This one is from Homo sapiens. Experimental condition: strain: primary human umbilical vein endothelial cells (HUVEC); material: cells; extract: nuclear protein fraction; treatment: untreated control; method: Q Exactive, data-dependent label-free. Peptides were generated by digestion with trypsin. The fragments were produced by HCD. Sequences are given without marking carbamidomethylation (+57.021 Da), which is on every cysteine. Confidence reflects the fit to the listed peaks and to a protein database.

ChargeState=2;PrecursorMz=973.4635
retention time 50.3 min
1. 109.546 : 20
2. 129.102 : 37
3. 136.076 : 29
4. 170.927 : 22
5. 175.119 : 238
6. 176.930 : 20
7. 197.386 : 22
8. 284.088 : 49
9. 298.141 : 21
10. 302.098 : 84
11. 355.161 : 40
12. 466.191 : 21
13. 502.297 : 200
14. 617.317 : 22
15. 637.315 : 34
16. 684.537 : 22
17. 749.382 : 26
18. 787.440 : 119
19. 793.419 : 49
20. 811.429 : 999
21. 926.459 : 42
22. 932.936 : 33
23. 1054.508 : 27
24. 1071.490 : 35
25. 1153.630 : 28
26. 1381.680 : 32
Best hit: EGDVTSGM[+15.9949]VKDPPDVLDR, probability 0.90
Mods: oxidation on M8; Monoisotopic mass: 1944.9099 Da; Bonds covered: 7 of 17; From protein: Zinc finger RNA-binding protein (ZFR, Q96KR1); Protein positions: 879-896; Organism: Homo sapiens; Measured neutral mass: 1944.912 Da
Explained peaks: 175.119 is y1, 284.088 is b3-H2O, 302.098 is b3, 502.297 is y4, 617.317 is y5, 637.315 is int PPDVLD, 793.419 is y7-H2O, 811.429 is y7, 926.459 is y8, 1071.490 is b11-CH4SO, 1153.630 is y10